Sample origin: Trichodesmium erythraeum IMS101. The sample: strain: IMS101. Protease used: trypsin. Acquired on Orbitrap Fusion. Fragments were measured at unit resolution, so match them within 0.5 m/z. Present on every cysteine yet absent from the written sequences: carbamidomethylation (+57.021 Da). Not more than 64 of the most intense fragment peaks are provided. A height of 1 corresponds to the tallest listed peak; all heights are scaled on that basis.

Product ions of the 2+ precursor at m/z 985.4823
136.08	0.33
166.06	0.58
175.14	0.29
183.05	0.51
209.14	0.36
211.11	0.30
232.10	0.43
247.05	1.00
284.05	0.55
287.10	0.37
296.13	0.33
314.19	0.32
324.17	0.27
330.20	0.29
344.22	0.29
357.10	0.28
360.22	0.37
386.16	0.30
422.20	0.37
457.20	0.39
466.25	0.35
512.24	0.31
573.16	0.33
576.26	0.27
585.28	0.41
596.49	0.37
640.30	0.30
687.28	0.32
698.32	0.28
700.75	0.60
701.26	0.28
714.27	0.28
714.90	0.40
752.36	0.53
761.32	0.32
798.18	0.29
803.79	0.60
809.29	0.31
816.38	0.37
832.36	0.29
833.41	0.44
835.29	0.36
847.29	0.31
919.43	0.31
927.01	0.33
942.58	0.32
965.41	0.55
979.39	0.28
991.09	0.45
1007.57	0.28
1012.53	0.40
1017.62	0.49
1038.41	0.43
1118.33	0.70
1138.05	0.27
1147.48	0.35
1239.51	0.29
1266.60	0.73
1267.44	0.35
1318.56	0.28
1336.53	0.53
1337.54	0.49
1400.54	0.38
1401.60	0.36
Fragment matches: y3 at 422.20; y4 at 585.28; y5 at 714.27; y10 at 1400.54; y10^2+ at 700.75; b2 at 247.05; b3 at 360.22; b4 at 457.20; b10-17 at 1239.51; imm. Y at 136.08; y10 13C at 1401.60
Leading candidate: VM[Oxidation]LPLPWQQM[Oxidation]EYFQK
Confidence: very strong
Monoisotopic mass: 1968.9478 Da | Matched intensity: 19% | Bond coverage: 7 of 14 | Protein match: Phytoene dehydrogenase (Tery_4011, Q10XJ3) | Precursor neutral mass: 1968.950 Da | Residues the ladder does not order: V1-M2, P6-M10, F13-K15